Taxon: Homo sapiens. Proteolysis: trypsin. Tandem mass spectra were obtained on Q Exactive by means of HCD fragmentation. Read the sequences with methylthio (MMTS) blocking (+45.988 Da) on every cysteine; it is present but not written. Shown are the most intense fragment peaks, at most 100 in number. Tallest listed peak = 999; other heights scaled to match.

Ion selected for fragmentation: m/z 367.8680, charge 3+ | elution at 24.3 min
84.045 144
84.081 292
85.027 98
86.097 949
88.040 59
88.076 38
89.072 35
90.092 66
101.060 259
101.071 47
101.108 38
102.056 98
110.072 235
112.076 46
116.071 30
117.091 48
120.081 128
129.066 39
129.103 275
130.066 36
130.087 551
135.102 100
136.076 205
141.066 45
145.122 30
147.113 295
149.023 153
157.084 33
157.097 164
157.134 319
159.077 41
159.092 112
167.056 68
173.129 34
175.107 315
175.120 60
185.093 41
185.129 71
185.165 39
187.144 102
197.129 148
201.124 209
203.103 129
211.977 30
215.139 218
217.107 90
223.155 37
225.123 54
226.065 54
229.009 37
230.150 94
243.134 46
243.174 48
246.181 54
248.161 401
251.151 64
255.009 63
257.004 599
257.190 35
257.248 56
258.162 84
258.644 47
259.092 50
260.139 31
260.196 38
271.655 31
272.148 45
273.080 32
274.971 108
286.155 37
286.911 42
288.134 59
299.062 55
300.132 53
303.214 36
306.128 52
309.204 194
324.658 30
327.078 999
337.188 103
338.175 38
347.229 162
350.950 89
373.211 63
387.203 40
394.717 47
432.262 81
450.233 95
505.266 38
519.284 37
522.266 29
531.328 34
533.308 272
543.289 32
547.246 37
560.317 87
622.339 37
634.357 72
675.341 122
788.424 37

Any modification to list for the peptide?
No, there is none to report.

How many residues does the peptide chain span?
It contains 9 residues.

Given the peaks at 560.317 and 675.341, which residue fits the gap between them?
The difference is 115.024, which corresponds to aspartate (D), residue mass 115.027.

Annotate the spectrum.
147.113 y1; 303.214 y2; 432.262 y3; 560.317 y4; 675.341 y5; 338.175 y5^2; 788.424 y6; 394.717 y6^2; 185.129 b2; 129.103 y1-H2O; 130.087 y1-NH3; 543.289 y4-NH3; 271.655 y4-H2O^2; 272.148 y4-NH3^2; 450.233 y7-H2O^2; 157.134 a2; 84.045 imm E-H2O; 84.081 imm K-NH3; 86.097 imm L/I; 88.040 imm D; 101.071 imm Q; 101.108 imm K; 102.056 imm E

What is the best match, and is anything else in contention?
ALELDQERK
Est. probability: 0.99